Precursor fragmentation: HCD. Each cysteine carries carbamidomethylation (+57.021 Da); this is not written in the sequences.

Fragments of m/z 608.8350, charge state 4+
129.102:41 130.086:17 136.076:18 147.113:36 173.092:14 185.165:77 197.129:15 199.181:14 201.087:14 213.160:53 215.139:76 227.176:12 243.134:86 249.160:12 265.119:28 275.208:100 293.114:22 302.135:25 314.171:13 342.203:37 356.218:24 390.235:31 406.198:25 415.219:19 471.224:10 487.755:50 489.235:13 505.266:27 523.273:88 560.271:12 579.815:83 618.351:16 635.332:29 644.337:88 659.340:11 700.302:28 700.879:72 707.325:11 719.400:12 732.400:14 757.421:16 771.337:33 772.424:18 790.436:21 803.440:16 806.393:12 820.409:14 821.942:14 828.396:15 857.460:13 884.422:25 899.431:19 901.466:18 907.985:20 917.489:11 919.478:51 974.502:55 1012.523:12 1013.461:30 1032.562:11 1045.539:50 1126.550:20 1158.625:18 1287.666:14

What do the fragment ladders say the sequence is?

Converting the precursor at m/z 608.8350 (4+) to neutral mass gives 2431.311 Da.

Starting from water plus a proton (19.018), the y series reads from the C-terminus:
y1 147.113: +128.095 = K
y2 275.208: +128.095 = K
y3 390.235: +115.027 = maybe D
y 732.400: +342.165 = possibly R + W
y 803.440: +71.040 = A
y 917.489: +114.049 = N
y 974.502: +57.013 = G
y 1045.539: +71.037 = A
y 1158.625: +113.086 = L/I
y 1287.666: +129.041 = E
Step from the final y ion to the whole peptide (MH+): 1144.65 = an open gap

For the b series, read from the N-terminus and start from a proton (1.007):
b2 213.160: +212.153 = possibly L/I + V
b3 342.203: +129.043 = E
b4 505.266: +163.063 = Y
b5 618.351: +113.085 = L/I
b6 719.400: +101.049 = T
b7 790.436: +71.036 = A
b8 919.478: +129.042 = E
b9 1032.562: +113.084 = L/I

Joining the ladders at b 1032.562 and y 1287.666: 113.10 = L/I

Reading, N- to C-terminus: {212.153}EYLTAELLELAGNA{342.165}{115.027}KK (unresolved stretches are given as masses). Each L may be isoleucine.

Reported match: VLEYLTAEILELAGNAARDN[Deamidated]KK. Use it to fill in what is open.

VL accounts for the 212.153 gap (calc. 212.152).
ARD accounts for the 342.165 gap (calc. 342.165).
N[Deamidated] accounts for the 115.027 gap (calc. 115.027).
Peptide mass: 2431.296 Da (calculated).

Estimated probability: 98%
Peak identities: 147.113 = y1 | 275.208 = y2 | 390.235 = y3 | 732.400 = y6 | 803.440 = y7 | 917.489 = y8 | 974.502 = y9 | 487.755 = y9²⁺ | 1045.539 = y10 | 523.273 = y10²⁺ | 1158.625 = y11 | 579.815 = y11²⁺ | 1287.666 = y12 | 644.337 = y12²⁺ | 700.879 = y13²⁺ | 757.421 = y14²⁺ | 821.942 = y15²⁺ | 857.460 = y16²⁺ | 907.985 = y17²⁺ | 213.160 = b2 | 342.203 = b3 | 505.266 = b4 | 618.351 = b5 | 719.400 = b6 | 790.436 = b7 | 919.478 = b8 | 1032.562 = b9 | 129.102 = y1-H2O | 130.086 = y1-NH3 | 635.332 = y12-H2O²⁺ | 772.424 = b7-H2O | 901.466 = b8-H2O | 185.165 = a2 | 173.092 = internal TA | 197.129 = internal LT-H2O | 199.181 = internal IL-CO | 201.087 = internal AE | 215.139 = internal LT | 227.176 = internal IL | 243.134 = internal LE | 265.119 = internal EY-CO | 293.114 = internal EY | 302.135 = internal TAE | 314.171 = internal AEI | 356.218 = internal EIL | 406.198 = internal LEY | 415.219 = internal LTAE | 136.076 = immonium Y